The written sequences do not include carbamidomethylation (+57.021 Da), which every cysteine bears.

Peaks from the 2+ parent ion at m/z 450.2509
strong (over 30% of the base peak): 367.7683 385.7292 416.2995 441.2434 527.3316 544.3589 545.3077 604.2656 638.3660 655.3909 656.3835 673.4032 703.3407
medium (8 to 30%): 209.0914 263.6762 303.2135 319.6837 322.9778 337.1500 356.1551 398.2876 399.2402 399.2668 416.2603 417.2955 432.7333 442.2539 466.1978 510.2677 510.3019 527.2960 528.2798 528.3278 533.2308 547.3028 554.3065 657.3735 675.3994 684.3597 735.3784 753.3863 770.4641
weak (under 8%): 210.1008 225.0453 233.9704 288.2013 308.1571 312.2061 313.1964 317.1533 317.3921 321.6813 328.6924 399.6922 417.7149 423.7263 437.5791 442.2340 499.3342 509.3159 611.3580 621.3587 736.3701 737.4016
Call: EPEQLRK - confident
Elemental formula: C38H66N12O13
Calculated mass: 898.4872 Da
Intensity explained: 51%
Bonds covered: 6 of 6
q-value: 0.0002
Measured neutral mass: 898.487 Da
Stretches of unproven order: none
Fragment annotation: 441.2434 -> precursor-H2O++, 673.4032 -> y5, 544.3589 -> y4, 416.2995 -> y3, 655.3909 -> y5-H2O, 656.3835 -> y5-NH3, 385.7292 -> y6++, 527.3316 -> y4-NH3, 399.2668 -> y3-NH3, 527.2960 -> internal-EQLR, 398.2876 -> y3-H2O, 735.3784 -> b6-H2O, 303.2135 -> y2, 753.3863 -> b6, 466.1978 -> b4-H2O, 209.0914 -> b2-H2O, 770.4641 -> y6, 736.3701 -> b6-NH3, 328.6924 -> y5-NH3++

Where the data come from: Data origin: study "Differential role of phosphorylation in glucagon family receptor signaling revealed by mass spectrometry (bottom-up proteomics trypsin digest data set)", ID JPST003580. Origin (species): Homo sapiens. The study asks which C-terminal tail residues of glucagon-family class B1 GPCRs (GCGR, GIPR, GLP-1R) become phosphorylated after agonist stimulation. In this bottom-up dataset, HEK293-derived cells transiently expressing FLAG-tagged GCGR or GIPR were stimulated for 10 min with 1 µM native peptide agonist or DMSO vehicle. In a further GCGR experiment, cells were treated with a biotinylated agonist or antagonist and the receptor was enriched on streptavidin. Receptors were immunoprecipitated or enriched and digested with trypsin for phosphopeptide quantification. Conditions of this sample: strain: FreeStyle 293-F; material: cells; treatment: biotinylated GCGR antagonist; dose: 1 µM; time: 10 min. Digestion was done with trypsin.